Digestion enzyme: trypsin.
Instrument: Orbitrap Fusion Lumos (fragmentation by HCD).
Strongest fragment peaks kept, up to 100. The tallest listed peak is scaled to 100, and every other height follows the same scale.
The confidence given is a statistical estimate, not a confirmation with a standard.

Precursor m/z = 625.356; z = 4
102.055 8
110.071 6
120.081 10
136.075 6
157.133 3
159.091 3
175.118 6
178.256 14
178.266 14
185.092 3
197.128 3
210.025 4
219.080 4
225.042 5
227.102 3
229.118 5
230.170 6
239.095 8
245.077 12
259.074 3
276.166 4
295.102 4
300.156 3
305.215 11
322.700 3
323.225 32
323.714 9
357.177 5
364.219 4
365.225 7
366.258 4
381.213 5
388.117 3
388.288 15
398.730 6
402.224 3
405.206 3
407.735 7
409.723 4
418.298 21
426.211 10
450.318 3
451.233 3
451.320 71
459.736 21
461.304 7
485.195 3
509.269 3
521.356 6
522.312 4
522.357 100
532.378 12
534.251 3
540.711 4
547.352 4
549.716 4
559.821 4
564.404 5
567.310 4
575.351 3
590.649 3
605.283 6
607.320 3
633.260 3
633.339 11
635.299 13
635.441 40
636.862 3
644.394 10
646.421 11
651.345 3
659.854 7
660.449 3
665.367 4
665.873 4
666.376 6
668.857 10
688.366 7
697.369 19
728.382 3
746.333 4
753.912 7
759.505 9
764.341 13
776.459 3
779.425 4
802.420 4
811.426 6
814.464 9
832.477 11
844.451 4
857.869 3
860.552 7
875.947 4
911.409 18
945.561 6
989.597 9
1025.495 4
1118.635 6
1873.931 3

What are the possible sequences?
- VK(+304.21)NLTEEM(+15.99)AGLDEIIAK(+304.21) | 0.99

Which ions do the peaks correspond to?
- 102.055: Imm-E
- 219.080: int. M(+15.99)A
- 229.118: int. LD
- 245.077: int. DE
- 305.215: cleaved tag
- 323.714: b3^2
- 357.177: int. AGLD
- 451.320: y1
- 522.357: y2
- 532.378: b2
- 547.352: int. K(+304.21)N
- 559.821: b7^2
- 633.339: b8^2
- 635.441: y3
- 646.421: b3
- 659.854: b9-H2O^2
- 668.857: b9^2
- 688.366: b10-H2O^2
- 697.369: b10^2
- 753.912: b11^2
- 759.505: b4
- 802.420: b12-H2O^2
- 811.426: b12^2
- 860.552: b5
- 875.947: b13^2
- 989.597: b6
- 1118.635: b7

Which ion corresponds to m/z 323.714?
The identity of the m/z 323.714 peak is b3^2: the first 3 residues (VKN), charge 2+.

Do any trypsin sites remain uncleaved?
Missed after K2; count 1.

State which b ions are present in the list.
b2, b3, b4, b5, b6, b7, b8, b9, b10, b11, b12 and b13.